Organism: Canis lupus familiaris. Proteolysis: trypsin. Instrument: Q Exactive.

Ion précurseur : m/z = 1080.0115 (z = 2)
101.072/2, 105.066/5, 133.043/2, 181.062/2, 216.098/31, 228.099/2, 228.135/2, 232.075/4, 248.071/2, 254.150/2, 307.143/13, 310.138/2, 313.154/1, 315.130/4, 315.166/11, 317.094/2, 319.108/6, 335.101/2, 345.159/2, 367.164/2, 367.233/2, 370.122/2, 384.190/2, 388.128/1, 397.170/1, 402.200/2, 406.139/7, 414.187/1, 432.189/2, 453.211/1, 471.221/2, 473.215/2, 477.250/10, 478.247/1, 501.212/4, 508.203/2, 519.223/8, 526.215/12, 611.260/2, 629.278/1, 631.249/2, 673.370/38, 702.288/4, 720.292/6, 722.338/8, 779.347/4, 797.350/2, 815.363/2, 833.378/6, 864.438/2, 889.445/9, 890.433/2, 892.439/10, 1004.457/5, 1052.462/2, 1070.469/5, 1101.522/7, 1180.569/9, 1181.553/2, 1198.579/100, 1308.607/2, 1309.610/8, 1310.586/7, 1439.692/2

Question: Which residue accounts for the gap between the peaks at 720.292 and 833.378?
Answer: Measured gap 113.086 versus residue mass 113.084: a match to leucine or isoleucine (L/I).

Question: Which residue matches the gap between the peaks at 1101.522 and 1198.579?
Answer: gap=97.057; residue=proline (P); residue mass=97.053

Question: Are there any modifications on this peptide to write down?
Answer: Yes. Modification list: carbamidomethylation on C6 and carbamidomethylation on C19.

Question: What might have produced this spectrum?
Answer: SQVSSC[+57.0215]ALQPPDSEPVGIC[+57.0215]K
Probability correct: 99%

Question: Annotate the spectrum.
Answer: Q immonium 101.072 | C(cam) immonium 133.043 | b2 216.098 | internal QV 228.135 | internal C[+57.0215]A 232.075 | internal SC[+57.0215] 248.071 | internal PVG 254.150 | y2 307.143 | internal PPD 310.138 | b3 315.166 | internal SSC[+57.0215]-H2O 317.094 | internal SC[+57.0215]A 319.108 | internal SSC[+57.0215] 335.101 | internal C[+57.0215]AL 345.159 | internal PVGI 367.233 | b4-H2O 384.190 | internal PPDS 397.170 | b4 402.200 | internal SSC[+57.0215]A 406.139 | internal SC[+57.0215]AL 432.189 | b5-H2O 471.221 | internal C[+57.0215]ALQ 473.215 | y4 477.250 | internal PPDSE 526.215 | b6-H2O 631.249 | y6 673.370 | b7-H2O 702.288 | b7 720.292 | b8 833.378 | y8 889.445 | y10 1101.522 | y11-H2O 1180.569 | y11-NH3 1181.553 | y11 1198.579 | y12-NH3 1309.610

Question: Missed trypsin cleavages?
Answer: None were missed.